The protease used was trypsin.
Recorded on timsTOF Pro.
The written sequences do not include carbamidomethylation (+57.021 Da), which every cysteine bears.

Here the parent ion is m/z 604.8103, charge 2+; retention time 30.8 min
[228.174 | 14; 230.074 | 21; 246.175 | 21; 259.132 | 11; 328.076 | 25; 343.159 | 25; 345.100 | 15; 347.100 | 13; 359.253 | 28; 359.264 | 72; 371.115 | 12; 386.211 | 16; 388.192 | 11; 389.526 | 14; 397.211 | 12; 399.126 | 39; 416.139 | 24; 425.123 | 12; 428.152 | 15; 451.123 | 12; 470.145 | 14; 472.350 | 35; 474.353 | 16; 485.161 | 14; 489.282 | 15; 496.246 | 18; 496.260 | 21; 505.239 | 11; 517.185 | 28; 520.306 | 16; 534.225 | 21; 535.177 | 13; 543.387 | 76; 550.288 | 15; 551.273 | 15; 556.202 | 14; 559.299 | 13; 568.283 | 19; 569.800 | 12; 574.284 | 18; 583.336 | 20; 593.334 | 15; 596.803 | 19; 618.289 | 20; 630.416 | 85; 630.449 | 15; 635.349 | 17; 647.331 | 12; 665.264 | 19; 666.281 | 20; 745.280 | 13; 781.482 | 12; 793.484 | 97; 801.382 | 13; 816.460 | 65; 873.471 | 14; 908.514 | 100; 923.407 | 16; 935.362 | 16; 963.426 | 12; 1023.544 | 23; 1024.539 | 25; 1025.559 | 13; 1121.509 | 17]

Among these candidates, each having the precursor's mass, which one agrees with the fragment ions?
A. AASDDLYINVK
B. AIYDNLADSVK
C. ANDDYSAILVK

Answer C: ANDDYSAILVK. How many b and y ions does each candidate match? 1 for A, 1 for B and 9 for C.

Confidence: high, 99%
Fragment matches: y3 at 359.264 | b4 at 416.139 | y4 at 472.350 | y5 at 543.387 | y6 at 630.416 | y7 at 793.484 | y8 at 908.514 | b9 at 963.426 | y9 at 1023.544 | y9 iso1 at 1024.539